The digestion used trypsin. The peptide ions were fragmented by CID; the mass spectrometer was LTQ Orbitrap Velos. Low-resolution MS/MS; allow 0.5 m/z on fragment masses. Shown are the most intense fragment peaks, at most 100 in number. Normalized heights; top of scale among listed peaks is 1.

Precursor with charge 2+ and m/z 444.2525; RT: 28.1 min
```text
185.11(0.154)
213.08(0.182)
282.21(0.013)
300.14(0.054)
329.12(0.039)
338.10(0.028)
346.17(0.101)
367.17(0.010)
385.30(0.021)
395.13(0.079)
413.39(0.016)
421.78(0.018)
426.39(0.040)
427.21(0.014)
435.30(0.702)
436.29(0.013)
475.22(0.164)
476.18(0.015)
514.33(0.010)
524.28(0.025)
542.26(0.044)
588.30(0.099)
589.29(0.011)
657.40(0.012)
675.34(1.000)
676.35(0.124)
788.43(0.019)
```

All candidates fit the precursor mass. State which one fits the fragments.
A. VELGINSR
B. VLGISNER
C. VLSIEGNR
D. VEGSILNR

Pick C, VLSIEGNR. b and y ions matched to peaks: 2 for A, 5 for B, 11 for C and 2 for D.

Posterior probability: 0.99
Ion assignments: 185.11 = a2+; 213.08 = b2+; 282.21 = b3-H2O+; 300.14 = b3+; 338.10 = y6++; 346.17 = y3+; 385.30 = a4+; 435.30 = precursor-H2O++; 475.22 = y4+; 476.18 = y4+ isotope; 524.28 = b5-H2O+; 542.26 = b5+; 588.30 = y5+; 589.29 = y5+ isotope; 675.34 = y6+; 676.35 = y6+ isotope